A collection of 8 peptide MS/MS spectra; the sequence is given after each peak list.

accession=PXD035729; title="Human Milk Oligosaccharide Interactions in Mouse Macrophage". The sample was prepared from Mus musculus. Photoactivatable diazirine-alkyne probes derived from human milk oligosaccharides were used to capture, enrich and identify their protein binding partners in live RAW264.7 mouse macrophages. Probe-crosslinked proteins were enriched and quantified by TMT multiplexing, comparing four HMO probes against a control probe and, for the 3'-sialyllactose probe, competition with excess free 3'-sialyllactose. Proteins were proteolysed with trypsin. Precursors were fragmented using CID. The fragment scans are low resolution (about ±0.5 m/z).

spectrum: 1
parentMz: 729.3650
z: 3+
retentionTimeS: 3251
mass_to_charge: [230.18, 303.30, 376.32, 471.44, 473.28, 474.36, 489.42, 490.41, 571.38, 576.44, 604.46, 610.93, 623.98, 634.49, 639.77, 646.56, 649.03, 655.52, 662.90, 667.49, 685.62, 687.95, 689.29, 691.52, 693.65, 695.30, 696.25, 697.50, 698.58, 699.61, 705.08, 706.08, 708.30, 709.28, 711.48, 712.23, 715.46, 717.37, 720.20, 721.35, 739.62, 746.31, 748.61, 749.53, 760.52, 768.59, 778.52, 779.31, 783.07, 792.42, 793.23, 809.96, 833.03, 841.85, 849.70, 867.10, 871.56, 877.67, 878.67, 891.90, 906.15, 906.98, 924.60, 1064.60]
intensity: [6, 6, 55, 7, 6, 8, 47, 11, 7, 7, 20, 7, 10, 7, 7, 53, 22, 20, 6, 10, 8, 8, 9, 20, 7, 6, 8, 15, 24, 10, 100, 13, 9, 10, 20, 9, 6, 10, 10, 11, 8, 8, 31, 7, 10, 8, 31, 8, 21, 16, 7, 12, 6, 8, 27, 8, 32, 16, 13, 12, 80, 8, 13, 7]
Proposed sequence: [+229.1629]-NQGPC[+57.0215]YDSSAVSSDIK[+229.1629] (very strong)
Modified residues: a TMT 6/10/11-plex tag on the N-terminus, carbamidomethylation on C5 and a TMT 6/10/11-plex tag on K16
Chemical formula: C86[13C]8H150N22[15N]2O33S
Backbone bonds with an ion: 8 of 15
Marked peaks:
y1	376.32
y2	489.42
y3	604.46
y4	691.52
y5	778.52
y6	877.67
b7	1064.60
b8++	576.44
b10++	655.52
b11++	705.08
b12++	748.61
b15++	906.15
y2-H2O	471.44
y5-H2O	760.52
b10-H2O++	646.56
b13-H2O++	783.07
b14++ or y14-NH3++	849.70
y2 M+1	490.41

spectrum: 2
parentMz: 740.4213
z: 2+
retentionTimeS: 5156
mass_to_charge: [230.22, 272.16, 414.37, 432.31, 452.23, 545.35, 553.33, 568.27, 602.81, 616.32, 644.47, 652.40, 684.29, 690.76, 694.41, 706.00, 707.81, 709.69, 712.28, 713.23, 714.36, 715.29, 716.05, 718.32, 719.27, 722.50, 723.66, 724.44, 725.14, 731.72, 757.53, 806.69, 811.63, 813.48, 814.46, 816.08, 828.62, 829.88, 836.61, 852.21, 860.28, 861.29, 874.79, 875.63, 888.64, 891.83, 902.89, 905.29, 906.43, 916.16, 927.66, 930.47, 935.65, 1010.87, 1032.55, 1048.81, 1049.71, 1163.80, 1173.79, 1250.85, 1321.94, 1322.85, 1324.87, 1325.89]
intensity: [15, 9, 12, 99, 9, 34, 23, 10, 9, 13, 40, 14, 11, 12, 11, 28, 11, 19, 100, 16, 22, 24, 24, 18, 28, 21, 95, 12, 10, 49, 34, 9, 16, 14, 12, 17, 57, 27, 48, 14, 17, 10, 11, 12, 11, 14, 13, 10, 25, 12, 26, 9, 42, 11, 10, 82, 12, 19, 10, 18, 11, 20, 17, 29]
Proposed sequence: [+229.1629]-SDIVIAVTYNR (very strong)
Modified residues: a TMT 6/10/11-plex tag on the N-terminus
Chemical formula: C63[13C]4H111N16[15N]O20
Backbone bonds with an ion: 8 of 10
Marked peaks:
y3	452.23
y4	553.33
y5	652.40
y6	723.66
y7	836.61
y8	935.65
y9	1048.81
y10	1163.80
b2	432.31
b3	545.35
b4	644.47
b5	757.53
b6	828.62
b7	927.66
b2-H2O	414.37
b9-H2O	1173.79
precursor-H2O++	731.72
y9 M+1	1049.71

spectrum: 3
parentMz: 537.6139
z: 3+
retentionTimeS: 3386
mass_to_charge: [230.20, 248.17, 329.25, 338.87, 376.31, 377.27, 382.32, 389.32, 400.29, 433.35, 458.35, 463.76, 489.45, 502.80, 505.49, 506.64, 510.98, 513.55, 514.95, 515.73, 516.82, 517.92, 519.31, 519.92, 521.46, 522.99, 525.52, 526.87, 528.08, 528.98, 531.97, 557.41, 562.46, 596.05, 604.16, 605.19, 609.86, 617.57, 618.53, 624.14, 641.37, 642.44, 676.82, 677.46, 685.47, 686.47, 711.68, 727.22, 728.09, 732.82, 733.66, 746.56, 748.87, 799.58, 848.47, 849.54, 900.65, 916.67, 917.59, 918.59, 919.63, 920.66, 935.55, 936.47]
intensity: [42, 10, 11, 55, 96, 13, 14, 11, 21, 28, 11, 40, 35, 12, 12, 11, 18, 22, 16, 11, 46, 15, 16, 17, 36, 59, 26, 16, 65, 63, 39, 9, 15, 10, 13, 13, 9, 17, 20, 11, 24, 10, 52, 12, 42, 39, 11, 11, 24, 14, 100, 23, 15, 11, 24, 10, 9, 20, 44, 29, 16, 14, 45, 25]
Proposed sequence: [+229.1629]-YYEYSHYK[+229.1629] (very strong)
Modified residues: a TMT 6/10/11-plex tag on the N-terminus and a TMT 6/10/11-plex tag on K8
Chemical formula: C72[13C]8H109N13[15N]2O20
Backbone bonds with an ion: 4 of 7
Marked peaks:
y1	376.31
y3++	338.87
y4++	382.32
y5++	463.76
b3	685.47
b4	848.47
b5	935.55
b7++	618.53
y2-H2O	521.46
b6-H2O++ or y6++	528.08
precursor-H2O+++	531.97
y1 M+1	377.27
b4 M+1	849.54
b5 M+1	936.47

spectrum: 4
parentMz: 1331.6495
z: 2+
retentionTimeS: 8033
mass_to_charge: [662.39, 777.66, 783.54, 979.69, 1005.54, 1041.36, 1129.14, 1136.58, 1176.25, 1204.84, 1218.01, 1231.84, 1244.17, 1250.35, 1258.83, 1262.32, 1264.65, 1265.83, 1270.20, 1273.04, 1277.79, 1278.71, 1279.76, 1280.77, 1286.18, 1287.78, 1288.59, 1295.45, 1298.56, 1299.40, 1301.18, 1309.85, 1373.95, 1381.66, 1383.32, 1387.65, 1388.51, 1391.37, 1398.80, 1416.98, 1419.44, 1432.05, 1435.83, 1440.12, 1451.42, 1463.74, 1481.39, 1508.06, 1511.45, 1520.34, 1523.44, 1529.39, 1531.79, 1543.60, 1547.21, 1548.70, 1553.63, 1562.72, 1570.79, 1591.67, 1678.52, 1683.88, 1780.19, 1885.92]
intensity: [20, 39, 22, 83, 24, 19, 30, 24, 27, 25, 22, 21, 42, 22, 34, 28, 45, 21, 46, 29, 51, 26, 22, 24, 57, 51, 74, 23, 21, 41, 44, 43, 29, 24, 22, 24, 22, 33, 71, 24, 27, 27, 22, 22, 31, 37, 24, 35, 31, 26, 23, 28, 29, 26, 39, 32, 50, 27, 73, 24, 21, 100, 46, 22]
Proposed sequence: [+229.1629]-YSIALSDIGDNENEEYLNFAR (strong)
Modified residues: a TMT 6/10/11-plex tag on the N-terminus
Chemical formula: C114[13C]4H177N28[15N]O41
Backbone bonds with an ion: 5 of 20
Marked peaks:
y6	783.54
y11	1398.80
y13	1570.79
y14	1683.88
y16	1885.92
b5	777.66
b7	979.69
y11-NH3	1381.66

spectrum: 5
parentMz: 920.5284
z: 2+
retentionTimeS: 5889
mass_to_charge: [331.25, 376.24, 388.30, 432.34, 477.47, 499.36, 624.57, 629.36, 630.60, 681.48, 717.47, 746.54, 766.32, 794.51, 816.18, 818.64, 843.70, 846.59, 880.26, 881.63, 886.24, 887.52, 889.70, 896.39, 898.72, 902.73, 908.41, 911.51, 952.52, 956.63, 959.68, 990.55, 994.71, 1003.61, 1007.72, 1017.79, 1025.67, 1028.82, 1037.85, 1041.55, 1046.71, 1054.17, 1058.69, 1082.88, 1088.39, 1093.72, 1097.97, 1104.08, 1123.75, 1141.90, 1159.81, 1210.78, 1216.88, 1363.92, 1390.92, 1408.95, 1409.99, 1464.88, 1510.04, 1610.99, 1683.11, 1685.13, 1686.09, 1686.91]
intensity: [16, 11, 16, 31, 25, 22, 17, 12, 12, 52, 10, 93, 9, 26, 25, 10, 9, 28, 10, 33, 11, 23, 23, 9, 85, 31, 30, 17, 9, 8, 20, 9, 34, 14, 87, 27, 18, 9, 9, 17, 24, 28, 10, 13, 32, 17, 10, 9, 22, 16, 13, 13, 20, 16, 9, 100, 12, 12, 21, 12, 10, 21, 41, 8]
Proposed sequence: [+229.1629]-TTPTSELSLGFTK[+229.1629] (very strong)
Modified residues: a TMT 6/10/11-plex tag on the N-terminus and a TMT 6/10/11-plex tag on K13
Chemical formula: C77[13C]8H140N16[15N]2O26
Backbone bonds with an ion: 11 of 12
Marked peaks:
y1	376.24
y2	477.47
y3	624.57
y4	681.48
y5	794.51
y6	881.63
y7	994.71
y8	1123.75
y9	1210.78
y11	1408.95
y12	1510.04
b1	331.25
b2	432.34
b5	717.47
b6	846.59
b7	959.68
b8	1046.71
b9	1159.81
b10	1216.88
b11	1363.92
b12	1464.88
y11-H2O	1390.92
y12-H2O++	746.54
precursor-H2O++	911.51
y11 M+1	1409.99

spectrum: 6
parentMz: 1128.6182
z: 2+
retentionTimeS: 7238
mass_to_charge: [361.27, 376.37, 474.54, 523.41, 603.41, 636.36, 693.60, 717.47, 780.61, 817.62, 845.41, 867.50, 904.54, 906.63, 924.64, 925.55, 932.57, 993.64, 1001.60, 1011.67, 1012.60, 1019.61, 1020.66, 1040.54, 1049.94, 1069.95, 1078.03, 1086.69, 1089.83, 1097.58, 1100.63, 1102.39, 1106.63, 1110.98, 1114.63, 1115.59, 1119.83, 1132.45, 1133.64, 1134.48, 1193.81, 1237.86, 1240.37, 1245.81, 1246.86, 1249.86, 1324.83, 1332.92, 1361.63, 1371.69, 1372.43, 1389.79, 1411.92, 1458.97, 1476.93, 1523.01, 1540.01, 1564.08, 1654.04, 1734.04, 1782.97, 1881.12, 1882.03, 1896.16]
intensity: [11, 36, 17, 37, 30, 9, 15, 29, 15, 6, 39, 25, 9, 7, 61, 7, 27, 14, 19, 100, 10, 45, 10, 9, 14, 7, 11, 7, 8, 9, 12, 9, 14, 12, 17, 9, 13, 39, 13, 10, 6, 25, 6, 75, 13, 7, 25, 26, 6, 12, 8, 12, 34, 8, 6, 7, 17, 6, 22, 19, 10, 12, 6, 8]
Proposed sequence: [+229.1629]-MLENQSSLLSGSSGIFK[+229.1629] (very strong)
Modified residues: a TMT 6/10/11-plex tag on the N-terminus and a TMT 6/10/11-plex tag on K17
Chemical formula: C93[13C]8H168N22[15N]2O31S
Backbone bonds with an ion: 14 of 16
Marked peaks:
y1	376.37
y2	523.41
y4	693.60
y5	780.61
y6	867.50
y7	924.64
y8	1011.67
y10	1237.86
y11	1324.83
y12	1411.92
y13	1540.01
y14	1654.04
y15	1782.97
y16	1896.16
b1	361.27
b2	474.54
b3	603.41
b4	717.47
b5	845.41
b6	932.57
b7	1019.61
b9	1245.81
b10	1332.92
b11	1389.79
b12	1476.93
b13	1564.08
b15	1734.04
b16	1881.12
y7-H2O	906.63
y8-H2O	993.64
y13-NH3	1523.01
b7-H2O	1001.60
b8-H2O	1114.63
a5	817.62
a6	904.54
precursor-H2O++	1119.83
y7 M+1	925.55
y8 M+1	1012.60
b7 M+1	1020.66
b8-H2O M+1	1115.59
b9 M+1	1246.86
b16 M+1	1882.03

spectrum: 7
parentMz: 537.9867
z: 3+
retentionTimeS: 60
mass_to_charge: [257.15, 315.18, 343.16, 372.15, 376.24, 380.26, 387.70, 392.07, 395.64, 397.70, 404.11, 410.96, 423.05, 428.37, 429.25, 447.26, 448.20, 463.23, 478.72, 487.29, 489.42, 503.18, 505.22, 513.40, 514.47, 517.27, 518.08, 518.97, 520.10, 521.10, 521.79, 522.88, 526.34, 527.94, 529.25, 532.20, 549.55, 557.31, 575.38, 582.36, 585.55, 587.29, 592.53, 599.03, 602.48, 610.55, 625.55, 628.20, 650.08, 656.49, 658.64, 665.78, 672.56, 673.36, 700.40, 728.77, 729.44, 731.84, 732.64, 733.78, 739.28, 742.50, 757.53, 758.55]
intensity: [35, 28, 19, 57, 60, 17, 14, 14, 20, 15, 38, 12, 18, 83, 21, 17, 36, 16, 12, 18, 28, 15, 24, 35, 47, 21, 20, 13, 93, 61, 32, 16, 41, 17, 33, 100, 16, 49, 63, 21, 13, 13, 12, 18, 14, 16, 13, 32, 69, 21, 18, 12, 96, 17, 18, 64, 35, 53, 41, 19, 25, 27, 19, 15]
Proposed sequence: [+229.1629]-DIVVTINDHK[+229.1629] (very strong)
Modified residues: a TMT 6/10/11-plex tag on the N-terminus and a TMT 6/10/11-plex tag on K10
Chemical formula: C66[13C]8H124N16[15N]2O21
Backbone bonds with an ion: 7 of 9
Marked peaks:
y1	376.24
y2	513.40
y3	628.20
y4	742.50
y5++	428.37
y6++	478.72
b3	557.31
b4	656.49
b5	757.53
a3	529.25
precursor-H2O+++	532.20

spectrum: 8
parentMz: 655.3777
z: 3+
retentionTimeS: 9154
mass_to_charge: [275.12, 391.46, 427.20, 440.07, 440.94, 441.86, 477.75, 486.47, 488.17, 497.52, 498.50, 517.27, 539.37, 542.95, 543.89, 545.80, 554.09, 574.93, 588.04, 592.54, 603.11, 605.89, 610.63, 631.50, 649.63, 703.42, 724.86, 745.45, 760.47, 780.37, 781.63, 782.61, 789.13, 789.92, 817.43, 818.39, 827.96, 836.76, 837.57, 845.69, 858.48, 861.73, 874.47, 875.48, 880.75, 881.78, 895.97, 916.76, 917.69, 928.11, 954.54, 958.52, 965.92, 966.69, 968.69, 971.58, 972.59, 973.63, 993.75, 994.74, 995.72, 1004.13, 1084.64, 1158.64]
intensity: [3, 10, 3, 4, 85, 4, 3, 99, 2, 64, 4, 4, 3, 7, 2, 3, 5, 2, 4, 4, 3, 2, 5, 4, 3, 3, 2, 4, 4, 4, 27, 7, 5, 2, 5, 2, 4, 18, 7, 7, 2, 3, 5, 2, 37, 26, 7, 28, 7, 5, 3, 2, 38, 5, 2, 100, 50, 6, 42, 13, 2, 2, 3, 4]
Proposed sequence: [+229.1629]-LPVLEVLPGGGWDNLR (very strong)
Modified residues: a TMT 6/10/11-plex tag on the N-terminus
Chemical formula: C88[13C]4H147N22[15N]O24
Backbone bonds with an ion: 8 of 15
Marked peaks:
y5	703.42
y6	760.47
y7	817.43
y8	874.47
y9	971.58
y9++	486.47
y10	1084.64
y10++	542.95
y11++	592.54
b3	539.37
b5	781.63
b5++	391.46
b6	880.75
b6++	440.94
b7	993.75
b7++	497.52
b10++	603.11
b11++	631.50
y9-NH3	954.54
b5 M+1	782.61
y7 M+1	818.39
y8 M+1	875.48
b6 M+1	881.78
y9 M+1	972.59
b7 M+1	994.74